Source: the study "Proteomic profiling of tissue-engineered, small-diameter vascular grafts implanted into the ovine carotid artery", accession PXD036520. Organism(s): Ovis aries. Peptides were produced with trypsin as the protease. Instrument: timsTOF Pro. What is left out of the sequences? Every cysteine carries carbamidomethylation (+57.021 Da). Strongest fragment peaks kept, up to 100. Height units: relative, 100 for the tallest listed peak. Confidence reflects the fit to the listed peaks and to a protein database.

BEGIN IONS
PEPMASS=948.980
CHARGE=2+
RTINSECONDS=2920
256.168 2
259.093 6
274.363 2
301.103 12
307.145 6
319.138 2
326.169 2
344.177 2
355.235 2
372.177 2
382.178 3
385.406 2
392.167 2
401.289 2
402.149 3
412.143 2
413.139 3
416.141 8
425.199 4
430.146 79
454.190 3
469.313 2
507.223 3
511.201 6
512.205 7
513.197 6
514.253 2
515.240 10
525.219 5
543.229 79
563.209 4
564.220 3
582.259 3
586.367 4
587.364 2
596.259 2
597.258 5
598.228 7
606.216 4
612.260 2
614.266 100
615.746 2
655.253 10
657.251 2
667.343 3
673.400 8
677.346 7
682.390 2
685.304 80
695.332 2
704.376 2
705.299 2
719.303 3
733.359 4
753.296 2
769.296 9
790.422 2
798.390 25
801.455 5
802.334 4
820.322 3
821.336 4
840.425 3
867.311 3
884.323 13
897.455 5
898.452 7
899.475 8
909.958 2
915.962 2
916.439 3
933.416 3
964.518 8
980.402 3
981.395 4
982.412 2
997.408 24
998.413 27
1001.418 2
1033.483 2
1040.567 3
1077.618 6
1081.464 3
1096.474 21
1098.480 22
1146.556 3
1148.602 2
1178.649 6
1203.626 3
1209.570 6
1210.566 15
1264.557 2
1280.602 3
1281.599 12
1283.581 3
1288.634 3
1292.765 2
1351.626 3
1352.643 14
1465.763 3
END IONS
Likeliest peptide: [+43.0058]-FQDGDLTLYQSNAILR
Certainty: toss-up
Measured neutral mass: 1895.945 Da
Annotation:
  319.138 b_2
  401.289 y_3
  586.367 y_5
  606.216 b_5
  673.400 y_6
  719.303 b_6
  801.455 y_7
  802.334 b_7-H2O
  933.416 b_8
  964.518 y_8
  1077.618 y_9
  1096.474 b_9
  1178.649 y_10